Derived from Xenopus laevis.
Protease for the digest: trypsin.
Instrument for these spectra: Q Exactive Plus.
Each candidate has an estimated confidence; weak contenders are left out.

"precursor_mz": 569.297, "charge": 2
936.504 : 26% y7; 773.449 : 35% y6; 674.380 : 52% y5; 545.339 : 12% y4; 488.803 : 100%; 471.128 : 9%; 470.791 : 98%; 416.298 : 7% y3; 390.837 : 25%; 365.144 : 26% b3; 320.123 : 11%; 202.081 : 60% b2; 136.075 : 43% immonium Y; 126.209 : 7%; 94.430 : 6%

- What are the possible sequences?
  SNYVEELRK (0.99)

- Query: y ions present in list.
  y3, y4, y5, y6 and y7.